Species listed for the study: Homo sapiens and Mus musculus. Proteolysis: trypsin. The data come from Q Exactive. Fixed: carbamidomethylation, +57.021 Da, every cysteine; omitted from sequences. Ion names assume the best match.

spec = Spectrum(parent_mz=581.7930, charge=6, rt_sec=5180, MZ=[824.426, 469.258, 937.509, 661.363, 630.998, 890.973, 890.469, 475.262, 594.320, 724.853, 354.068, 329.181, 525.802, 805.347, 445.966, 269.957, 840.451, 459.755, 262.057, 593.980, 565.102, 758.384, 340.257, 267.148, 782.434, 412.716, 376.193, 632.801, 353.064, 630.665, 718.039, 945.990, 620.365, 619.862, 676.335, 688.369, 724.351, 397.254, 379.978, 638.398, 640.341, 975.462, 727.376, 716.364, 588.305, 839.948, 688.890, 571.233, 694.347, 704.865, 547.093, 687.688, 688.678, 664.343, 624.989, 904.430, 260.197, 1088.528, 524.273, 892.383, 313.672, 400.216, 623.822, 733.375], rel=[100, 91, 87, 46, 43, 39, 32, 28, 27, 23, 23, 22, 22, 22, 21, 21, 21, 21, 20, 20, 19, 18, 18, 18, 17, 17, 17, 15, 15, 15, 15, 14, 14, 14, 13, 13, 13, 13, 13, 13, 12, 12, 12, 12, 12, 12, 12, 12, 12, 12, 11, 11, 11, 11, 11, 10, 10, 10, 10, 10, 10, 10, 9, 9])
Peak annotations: 260.197: y2 | 329.181: b3 | 397.254: y3 | 400.216: b4 | 593.980: y16 3+ | 594.320: y16 3+ M+1 | 619.862: y11 2+ | 620.365: y11 2+ M+1 | 638.398: y5 | 716.364: b7-NH3 | 782.434: y14 2+ | 839.948: y15 2+ | 840.451: y15 2+ M+1 | 890.469: y16 2+ | 890.973: y16 2+ M+1 | 904.430: b17 2+ | 945.990: y17-NH3 2+
Top candidate: SQLAVPHPETQDSSTQTDTSHSGITNKLQHLK (good)
Molecular formula: C146H237N45O54
Error: -1.1 ppm
Intensity explained: 23%
Protein match: Sperm-associated antigen 5 (SPAG5, Q96R06)
Location: 457-488
Organism: Homo sapiens
Observed mass: 3484.714 Da